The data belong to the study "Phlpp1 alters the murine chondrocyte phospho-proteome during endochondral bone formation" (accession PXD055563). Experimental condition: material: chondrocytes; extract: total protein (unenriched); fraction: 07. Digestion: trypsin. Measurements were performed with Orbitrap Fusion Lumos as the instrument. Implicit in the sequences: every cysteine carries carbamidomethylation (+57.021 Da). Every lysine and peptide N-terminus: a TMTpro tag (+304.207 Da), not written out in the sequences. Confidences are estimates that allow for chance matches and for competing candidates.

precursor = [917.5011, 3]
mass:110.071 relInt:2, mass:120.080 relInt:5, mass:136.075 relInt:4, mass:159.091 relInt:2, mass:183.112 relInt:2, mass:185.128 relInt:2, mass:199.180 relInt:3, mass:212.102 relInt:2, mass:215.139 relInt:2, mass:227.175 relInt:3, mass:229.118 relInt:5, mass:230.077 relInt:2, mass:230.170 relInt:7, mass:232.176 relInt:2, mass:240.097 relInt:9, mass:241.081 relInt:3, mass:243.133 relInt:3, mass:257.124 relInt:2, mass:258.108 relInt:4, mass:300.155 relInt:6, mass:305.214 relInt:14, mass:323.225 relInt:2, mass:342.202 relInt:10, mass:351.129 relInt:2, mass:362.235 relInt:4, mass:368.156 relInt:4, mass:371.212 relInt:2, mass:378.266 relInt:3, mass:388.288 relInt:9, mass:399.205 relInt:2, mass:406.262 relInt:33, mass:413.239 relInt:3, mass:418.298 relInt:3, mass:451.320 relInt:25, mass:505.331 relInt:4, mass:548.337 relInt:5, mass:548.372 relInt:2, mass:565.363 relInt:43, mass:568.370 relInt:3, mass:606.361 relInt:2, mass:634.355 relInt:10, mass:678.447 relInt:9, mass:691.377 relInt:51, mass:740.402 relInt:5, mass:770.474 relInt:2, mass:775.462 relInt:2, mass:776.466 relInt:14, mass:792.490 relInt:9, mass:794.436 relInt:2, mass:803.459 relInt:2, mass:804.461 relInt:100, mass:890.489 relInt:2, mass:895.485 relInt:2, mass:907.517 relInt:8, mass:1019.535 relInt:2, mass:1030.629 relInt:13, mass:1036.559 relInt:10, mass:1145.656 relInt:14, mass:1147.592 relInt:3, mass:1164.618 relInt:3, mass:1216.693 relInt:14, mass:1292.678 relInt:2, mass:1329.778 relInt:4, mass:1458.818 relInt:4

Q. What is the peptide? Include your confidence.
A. TPMGIILDALEQQEDNINK, probability 0.99

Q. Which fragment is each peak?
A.
b5+	804.46
b4+	691.38
y2+	565.36
b1+	406.26
y1+	451.32
a5+	776.47
b8+	1145.66
whole tag	305.21
b9+	1216.69
b7+	1030.63
internal ILD	342.20
y6+	1036.56
b3+	634.36
y4+	792.49
y3+	678.45
internal EQ-H2O	240.10
y5+	907.52
internal LDA	300.16
internal LD	229.12
y2-NH3+	548.34
b10+	1329.78
internal EQ	258.11
b11+	1458.82
internal LE	243.13
internal II	227.18
y7+	1164.62
y7-NH3+	1147.59
internal ILDA	413.24
a1+	378.27
internal II-CO	199.18
internal QQ	257.12
y8+	1292.68
y6-NH3+	1019.54
internal PMGI	399.21
internal LE-CO	215.14
y5-NH3+	890.49
y4-NH3+	775.46
a3+	606.36
internal DN	230.08
internal AL	185.13

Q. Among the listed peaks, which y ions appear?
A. y1, y2, y3, y4, y5, y6, y7 and y8.

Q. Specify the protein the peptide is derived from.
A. PRA1 family protein 3 (Arl6ip5, Q8R5J9), residues 160 to 178.

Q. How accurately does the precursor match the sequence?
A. With a calculated m/z of 917.5012, the error comes to -0.1 ppm.